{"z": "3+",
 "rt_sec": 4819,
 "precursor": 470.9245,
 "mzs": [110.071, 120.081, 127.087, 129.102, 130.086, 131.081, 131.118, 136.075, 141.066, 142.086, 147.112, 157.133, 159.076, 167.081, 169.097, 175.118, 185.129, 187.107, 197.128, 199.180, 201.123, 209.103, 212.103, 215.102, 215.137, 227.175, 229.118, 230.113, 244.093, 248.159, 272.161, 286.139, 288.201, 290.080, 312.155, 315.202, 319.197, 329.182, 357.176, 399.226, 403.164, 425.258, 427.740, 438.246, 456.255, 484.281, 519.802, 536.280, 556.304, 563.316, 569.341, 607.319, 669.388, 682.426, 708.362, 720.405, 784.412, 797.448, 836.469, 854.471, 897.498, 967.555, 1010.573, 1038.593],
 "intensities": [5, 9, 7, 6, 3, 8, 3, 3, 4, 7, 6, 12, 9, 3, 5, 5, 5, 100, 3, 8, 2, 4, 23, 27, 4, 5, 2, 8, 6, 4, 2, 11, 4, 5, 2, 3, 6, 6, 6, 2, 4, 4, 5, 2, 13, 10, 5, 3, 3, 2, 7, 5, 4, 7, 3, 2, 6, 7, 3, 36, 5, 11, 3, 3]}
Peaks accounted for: [(147.112, "y1 +K"), (248.159, "y2 +T"), (319.197, "y3 +A"), (456.255, "y4 +H"), (569.341, "y5 +I"), (682.426, "y6 +L"), (797.448, "y7 +D"), (399.226, "y7^2"), (854.471, "y8 +G"), (427.740, "y8^2"), (967.555, "y9 +L"), (484.281, "y9^2"), (1038.593, "y10 +A"), (519.802, "y10^2"), (563.316, "y11^2 +S"), (215.102, "b2 +DV"), (286.139, "b3 +A"), (129.102, "y1-H2O"), (130.086, "y1-NH3"), (438.246, "y4-H2O"), (187.107, "a2"), (131.081, "AS-CO internal"), (141.066, "AS-H2O internal"), (157.133, "AL-CO internal"), (159.076, "AS internal"), (185.129, "AL internal"), (199.180, "LI-CO internal"), (201.123, "DL-CO internal"), (209.103, "HA internal"), (212.103, "ASA-H2O internal"), (227.175, "LI internal"), (229.118, "DL internal"), (230.113, "ASA internal"), (272.161, "SAL internal"), (329.182, "VASA internal"), (357.176, "ALGD internal"), (110.071, "H immonium")]
Rank 1: DVASALGDLIHATK, 99%
PTMs: none
Formula: C61H103N17O21
Calculated mass: 1409.7514 Da
Mass error: +0.2 ppm
Share of listed intensity explained: 77%
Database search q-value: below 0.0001
Protein match: Talin-1 (A0A7M7H5R8)
Protein positions: 2109-2122
Organism: Nasonia vitripennis
Observed mass: 1409.752 Da
Probable co-eluting peptide: IC(cam)ELLDLMHIR (3+, m/z 471.58): y1 175.118, y2 288.201, b3 403.164, y3 425.258, y4 556.304, y5 669.388, y6 784.412, y7 897.498, y8 1010.573

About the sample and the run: Biological source: Nasonia vitripennis. Proteolysis was carried out with trypsin. Acquisition instrument: Q Exactive HF.